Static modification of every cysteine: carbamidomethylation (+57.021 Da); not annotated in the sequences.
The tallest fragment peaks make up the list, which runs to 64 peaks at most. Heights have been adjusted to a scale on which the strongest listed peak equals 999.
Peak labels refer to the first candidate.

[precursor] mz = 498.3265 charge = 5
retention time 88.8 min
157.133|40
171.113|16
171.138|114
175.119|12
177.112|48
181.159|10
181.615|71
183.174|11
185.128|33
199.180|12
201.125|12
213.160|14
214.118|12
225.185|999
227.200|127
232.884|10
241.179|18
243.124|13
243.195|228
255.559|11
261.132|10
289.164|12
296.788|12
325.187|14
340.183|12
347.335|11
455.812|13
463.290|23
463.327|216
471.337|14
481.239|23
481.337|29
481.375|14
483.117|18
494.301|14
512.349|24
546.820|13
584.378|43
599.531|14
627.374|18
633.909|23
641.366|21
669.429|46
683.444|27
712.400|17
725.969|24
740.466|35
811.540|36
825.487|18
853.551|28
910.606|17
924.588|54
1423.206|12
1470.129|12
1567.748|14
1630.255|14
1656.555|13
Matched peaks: y5 (584.38); y7 (811.54); y8 (910.61); y8^2+ (455.81); y9^2+ (512.35); y12^2+ (633.91); y13^2+ (669.43); y14^2+ (725.97); b2 (185.13); b7 (683.44); b8 (740.47); b9 (853.55); b10 (924.59); a2 (157.13)
Best hit: ALLSKGLGLAIIAGSVLVKVPQVLK [99%]
Mods: none; Explained intensity: 16%; Protein match: Mannose-P-dolichol utilization defect 1 protein homolog (CG3792, Q9VMW8); Residues: 35-59; Taxon: Drosophila melanogaster; Order not fixed by the main ion series: A1-L2, L3-L7, G14-V16, K19-V20, P21-K25

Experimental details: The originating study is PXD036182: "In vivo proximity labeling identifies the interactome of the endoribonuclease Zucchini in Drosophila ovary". Sample from Drosophila melanogaster. Conditions of this sample: material: ovary; genotype: transgenic Zucchini-TurboID; treatment: bait: Zucchini-TurboID; extract: streptavidin-enriched biotinylated peptides. The enzyme used for digestion was trypsin. MS instrument: Orbitrap Eclipse | fragmentation: HCD.